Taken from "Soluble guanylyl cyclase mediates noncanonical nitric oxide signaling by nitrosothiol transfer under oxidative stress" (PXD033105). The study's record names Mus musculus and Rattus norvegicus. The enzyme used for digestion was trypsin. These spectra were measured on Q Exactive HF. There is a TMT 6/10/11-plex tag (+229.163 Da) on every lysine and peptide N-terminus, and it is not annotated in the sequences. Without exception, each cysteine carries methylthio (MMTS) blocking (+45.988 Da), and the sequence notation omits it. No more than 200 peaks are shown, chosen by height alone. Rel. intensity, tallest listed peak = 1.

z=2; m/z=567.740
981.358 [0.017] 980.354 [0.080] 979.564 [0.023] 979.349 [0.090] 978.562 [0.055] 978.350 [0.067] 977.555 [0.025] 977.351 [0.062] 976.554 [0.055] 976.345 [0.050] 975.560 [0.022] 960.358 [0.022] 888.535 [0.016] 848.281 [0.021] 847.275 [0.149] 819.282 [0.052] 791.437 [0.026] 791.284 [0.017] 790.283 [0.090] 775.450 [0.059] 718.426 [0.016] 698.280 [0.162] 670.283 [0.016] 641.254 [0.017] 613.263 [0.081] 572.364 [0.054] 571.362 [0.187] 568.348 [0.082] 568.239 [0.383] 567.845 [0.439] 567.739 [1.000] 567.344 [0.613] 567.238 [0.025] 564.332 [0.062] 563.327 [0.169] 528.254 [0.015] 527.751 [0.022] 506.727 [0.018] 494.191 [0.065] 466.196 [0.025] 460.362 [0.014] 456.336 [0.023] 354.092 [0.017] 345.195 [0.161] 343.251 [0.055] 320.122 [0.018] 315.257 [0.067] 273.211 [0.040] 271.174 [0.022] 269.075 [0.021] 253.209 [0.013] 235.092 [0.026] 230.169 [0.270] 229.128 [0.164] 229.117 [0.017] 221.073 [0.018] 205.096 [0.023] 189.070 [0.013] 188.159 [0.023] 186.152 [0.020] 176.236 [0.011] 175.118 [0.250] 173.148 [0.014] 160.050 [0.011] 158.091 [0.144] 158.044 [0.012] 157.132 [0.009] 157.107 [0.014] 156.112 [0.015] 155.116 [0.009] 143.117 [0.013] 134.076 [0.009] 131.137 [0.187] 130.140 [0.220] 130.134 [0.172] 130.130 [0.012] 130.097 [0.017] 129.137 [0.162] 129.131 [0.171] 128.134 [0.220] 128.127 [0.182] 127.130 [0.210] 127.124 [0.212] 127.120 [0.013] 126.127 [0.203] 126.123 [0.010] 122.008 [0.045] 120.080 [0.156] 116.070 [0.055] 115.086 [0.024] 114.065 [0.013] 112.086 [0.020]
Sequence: DCFGCLR - 0.98
Theoretical neutral mass: 1133.4693 Da
Intensity explained: 62%
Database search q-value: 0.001
Assigned peaks: 112.086 immonium R-17, 120.080 immonium F, 126.123 reporter ion, 126.127 reporter ion, 127.120 reporter ion, 127.124 reporter ion, 127.130 reporter ion, 128.127 reporter ion, 128.134 reporter ion, 129.131 reporter ion, 129.137 reporter ion, 130.130 reporter ion, 130.134 reporter ion, 130.140 reporter ion, 131.137 reporter ion, 157.107 y1-18, 158.091 y1-17, 175.118 y1, 230.169 cleaved tag, 271.174 y2-17, 345.195 b1, 354.092 internal CFG, 466.196 a2, 494.191 b2, 567.739 precursor^2, 568.239 precursor^2 13C, 613.263 a3, 641.254 b3, 670.283 a4, 698.280 b4, 790.283 y6, 791.284 y6 13C, 819.282 a5, 847.275 b5, 848.281 b5 13C, 960.358 b6
Another precursor seems to contribute: ILDFGLAR (2+), giving 456.336 b2, 563.327 y5, 571.362 b3, 718.426 b4, 775.450 b5, 791.437 y7, 888.535 b6